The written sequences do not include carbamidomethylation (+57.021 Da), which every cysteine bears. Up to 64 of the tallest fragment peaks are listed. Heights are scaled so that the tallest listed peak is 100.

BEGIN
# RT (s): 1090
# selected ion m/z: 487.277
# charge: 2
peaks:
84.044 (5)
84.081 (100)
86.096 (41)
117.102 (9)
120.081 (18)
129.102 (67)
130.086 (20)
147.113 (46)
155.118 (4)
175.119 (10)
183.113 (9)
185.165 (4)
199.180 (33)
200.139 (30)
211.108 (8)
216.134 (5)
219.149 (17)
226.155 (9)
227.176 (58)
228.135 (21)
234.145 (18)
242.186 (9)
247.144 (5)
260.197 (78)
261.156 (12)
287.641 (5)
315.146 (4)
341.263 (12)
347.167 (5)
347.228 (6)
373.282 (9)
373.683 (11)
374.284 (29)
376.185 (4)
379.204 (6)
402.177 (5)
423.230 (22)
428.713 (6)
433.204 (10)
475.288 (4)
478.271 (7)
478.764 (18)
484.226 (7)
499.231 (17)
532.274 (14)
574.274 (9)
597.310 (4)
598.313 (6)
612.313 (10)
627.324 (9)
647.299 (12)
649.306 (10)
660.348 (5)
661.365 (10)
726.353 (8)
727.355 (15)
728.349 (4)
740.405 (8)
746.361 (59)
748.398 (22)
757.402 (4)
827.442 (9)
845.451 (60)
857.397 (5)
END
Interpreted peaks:
  84.044 imm(Q-NH3)
  84.081 imm(K-NH3)
  86.096 imm(L/I)
  129.102 y1-H2O
  130.086 y1-NH3
  147.113 y1
  216.134 y2-H2O
  226.155 b2
  234.145 y2
  347.228 y3
  402.177 int(SWQ)
  423.230 y7++
  475.288 y4
  478.271 prec-H2O++
  478.764 prec-NH3++
  499.231 int(PSWQ)
  612.313 int(PSWQI)
  627.324 b5
  661.365 y5
  740.405 b6
  748.398 y6
  827.442 b7
  845.451 y7
Putative peptide: KPSWQISK (high, 99%)
PTMs: none; Elemental formula: C45H72N12O12; Calculated monoisotopic mass: 972.5393 Da; Share of listed intensity explained: 47%; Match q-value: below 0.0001; From protein: ATP-dependent Clp protease proteolytic subunit (clpP, A0A0F6NG99); Protein positions: 164-171; Protein's organism: Pisum sativum; Residues whose order the peaks leave open: none
Probable second peptide in the scan: VQVDVGDNK (2+), giving b2 228.135, y2 261.156, y3 376.185, y4 433.204, y5 532.274, y6 647.299

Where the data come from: Taxonomy: Lathyrus oleraceus. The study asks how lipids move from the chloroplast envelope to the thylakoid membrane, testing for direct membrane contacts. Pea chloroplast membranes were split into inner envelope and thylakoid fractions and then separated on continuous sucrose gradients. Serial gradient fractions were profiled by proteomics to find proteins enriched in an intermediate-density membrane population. Experimental condition: material: chloroplast membrane fraction; extract: sucrose gradient membrane fraction, in-gel tryptic digest. The protease here was trypsin. The instrument was Orbitrap Eclipse.